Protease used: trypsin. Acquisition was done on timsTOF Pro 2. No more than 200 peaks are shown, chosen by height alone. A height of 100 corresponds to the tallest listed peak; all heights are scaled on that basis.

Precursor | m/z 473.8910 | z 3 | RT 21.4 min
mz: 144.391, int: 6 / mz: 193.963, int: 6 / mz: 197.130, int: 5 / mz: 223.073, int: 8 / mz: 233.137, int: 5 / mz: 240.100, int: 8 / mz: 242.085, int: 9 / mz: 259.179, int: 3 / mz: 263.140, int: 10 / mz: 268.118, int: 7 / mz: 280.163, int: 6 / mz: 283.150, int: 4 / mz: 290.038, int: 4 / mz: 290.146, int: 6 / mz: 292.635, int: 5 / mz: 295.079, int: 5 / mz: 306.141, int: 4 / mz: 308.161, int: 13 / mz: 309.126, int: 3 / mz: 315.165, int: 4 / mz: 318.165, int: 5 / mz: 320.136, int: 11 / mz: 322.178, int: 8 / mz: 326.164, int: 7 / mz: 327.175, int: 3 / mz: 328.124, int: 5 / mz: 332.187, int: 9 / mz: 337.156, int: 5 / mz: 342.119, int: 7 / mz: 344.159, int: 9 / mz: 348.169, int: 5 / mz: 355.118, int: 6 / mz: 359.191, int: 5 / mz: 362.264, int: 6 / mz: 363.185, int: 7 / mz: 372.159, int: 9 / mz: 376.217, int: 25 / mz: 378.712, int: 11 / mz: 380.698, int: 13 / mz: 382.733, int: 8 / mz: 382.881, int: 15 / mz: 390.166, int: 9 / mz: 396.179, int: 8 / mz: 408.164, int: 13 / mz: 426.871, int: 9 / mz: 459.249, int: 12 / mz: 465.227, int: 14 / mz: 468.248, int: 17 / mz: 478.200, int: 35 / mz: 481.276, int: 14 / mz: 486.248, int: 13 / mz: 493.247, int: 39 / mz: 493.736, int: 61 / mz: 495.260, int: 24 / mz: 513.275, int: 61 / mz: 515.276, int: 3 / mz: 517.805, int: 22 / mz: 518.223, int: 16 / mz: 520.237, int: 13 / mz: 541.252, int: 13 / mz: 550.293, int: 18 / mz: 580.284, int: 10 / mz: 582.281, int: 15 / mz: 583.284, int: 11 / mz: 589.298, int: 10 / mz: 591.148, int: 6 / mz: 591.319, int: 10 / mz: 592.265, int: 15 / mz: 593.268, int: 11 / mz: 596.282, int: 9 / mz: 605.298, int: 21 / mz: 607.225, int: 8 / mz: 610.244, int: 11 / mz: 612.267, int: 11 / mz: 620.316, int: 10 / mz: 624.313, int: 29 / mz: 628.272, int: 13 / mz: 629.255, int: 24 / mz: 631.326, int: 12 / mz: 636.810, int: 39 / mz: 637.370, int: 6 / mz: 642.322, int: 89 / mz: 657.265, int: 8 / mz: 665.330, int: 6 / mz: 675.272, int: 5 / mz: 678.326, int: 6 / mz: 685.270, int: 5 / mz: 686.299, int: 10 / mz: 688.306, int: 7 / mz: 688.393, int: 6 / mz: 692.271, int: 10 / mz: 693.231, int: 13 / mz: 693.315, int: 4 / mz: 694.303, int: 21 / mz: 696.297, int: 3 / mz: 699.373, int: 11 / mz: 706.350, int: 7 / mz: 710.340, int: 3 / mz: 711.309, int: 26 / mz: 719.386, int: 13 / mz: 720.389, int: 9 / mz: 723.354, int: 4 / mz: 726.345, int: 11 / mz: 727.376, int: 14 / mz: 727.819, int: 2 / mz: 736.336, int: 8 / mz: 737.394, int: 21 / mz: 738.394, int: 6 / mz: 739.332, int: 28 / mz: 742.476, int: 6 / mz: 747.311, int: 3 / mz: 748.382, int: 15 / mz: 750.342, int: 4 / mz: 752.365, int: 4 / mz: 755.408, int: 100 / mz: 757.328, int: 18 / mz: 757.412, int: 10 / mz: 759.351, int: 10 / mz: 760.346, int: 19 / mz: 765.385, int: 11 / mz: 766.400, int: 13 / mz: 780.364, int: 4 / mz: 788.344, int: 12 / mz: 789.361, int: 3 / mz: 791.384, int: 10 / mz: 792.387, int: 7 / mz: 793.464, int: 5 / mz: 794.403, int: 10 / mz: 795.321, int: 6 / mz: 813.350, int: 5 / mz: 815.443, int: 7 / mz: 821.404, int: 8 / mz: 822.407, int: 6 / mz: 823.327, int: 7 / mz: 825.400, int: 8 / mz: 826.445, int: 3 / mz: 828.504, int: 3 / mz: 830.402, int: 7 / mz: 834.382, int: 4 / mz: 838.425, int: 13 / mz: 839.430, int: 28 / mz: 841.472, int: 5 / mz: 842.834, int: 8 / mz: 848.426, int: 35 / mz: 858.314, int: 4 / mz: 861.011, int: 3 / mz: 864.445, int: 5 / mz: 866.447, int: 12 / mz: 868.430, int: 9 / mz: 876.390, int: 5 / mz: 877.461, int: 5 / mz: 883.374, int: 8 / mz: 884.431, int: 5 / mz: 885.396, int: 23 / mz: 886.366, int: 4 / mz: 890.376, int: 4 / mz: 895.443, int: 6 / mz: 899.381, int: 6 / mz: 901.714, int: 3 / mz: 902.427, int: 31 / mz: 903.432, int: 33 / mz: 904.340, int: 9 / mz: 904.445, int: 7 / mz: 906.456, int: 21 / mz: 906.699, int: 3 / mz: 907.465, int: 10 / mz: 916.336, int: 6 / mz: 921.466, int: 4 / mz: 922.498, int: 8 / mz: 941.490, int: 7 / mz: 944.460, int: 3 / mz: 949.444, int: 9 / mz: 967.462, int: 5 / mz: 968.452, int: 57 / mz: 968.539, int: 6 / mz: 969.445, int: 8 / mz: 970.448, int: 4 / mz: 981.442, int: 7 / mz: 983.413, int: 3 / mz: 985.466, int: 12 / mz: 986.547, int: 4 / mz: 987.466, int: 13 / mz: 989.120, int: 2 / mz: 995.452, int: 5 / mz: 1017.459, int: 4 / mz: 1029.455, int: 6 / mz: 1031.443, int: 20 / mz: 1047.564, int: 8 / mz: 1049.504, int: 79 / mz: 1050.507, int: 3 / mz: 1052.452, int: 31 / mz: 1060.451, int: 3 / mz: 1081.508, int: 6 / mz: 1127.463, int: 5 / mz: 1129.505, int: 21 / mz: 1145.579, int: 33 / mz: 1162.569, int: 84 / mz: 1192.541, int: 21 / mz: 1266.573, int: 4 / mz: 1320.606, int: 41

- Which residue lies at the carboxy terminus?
  Lysine (K)

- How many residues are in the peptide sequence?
  The peptide is 11 residues long.

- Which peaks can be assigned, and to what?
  {"376.217": "y3", "513.275": "y4", "642.322": "y5", "755.408": "y6", "902.427": "y7", "1162.569": "y9", "518.223": "b4", "359.191": "y3-NH3", "495.260": "y4-H2O", "624.313": "y5-H2O", "737.394": "y6-H2O", "884.431": "y7-H2O", "885.396": "y7-NH3", "985.466": "y8-CH4SO", "1031.443": "y8-H2O", "636.810": "y10-H2O++", "240.100": "b2-H2O", "760.346": "b6-H2O", "890.376": "b7-NH3", "1127.463": "b9-H2O", "628.272": "b10-H2O++", "372.159": "internal M[Oxidation]LE-H2O", "390.166": "internal M[Oxidation]LE", "738.394": "y6-H2O 13C", "903.432": "y7 13C"}

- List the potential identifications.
  EQIM[Oxidation]M[Oxidation]LEHTQK
Confidence: confident

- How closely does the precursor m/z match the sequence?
  A theoretical m/z of 473.8917 puts the error at -1.6 ppm.

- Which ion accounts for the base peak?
  Peak at m/z 755.408, assigned y6: the last 6 residues (LEHTQK), charge 1+.

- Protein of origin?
  Guanylate-binding protein 6 (GBP6, Q6ZN66), residues 544 to 554.

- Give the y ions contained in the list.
  y3, y4, y5, y6, y7 and y9.